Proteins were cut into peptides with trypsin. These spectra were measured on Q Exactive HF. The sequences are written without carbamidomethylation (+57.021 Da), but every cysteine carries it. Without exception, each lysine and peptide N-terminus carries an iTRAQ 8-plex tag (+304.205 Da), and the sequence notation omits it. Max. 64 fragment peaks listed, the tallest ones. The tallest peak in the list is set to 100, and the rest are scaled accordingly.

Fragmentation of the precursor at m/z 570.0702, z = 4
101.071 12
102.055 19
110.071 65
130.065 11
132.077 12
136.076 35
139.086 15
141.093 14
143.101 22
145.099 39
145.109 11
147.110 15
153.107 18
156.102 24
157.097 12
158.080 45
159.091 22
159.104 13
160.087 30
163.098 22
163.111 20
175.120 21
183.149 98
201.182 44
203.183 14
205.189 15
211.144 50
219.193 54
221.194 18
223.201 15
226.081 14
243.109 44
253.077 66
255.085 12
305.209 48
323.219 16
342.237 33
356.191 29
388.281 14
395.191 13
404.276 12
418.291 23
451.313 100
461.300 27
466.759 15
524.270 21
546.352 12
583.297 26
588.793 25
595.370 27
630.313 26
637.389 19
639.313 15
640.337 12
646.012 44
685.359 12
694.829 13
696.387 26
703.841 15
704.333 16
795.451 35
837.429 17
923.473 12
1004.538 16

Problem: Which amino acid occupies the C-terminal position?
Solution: L/I, that is, leucine or isoleucine.

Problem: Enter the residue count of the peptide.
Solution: The peptide has 14 residues.

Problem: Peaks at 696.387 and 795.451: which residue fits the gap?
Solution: The match is valine (V): gap 99.064, residue mass 99.068.

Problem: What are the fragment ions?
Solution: y3 = 342.237 | b2 = 583.297 | b3 = 696.387 | b4 = 795.451 | b5²⁺ = 466.759 | b6²⁺ = 524.270 | b7²⁺ = 588.793 | b8²⁺ = 639.313 | b9²⁺ = 703.841 | b11³⁺ = 646.012 | b8-H2O²⁺ = 630.313 | b9-H2O²⁺ = 694.829 | imm(E) = 102.055 | imm(H) = 110.071 | imm(Y) = 136.076 | intact tag = 305.209

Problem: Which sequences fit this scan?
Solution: YDLVHDETEPKPIL, probability 0.99

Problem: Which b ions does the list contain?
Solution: b2, b3, b4, b5, b6, b7, b8, b9 and b11.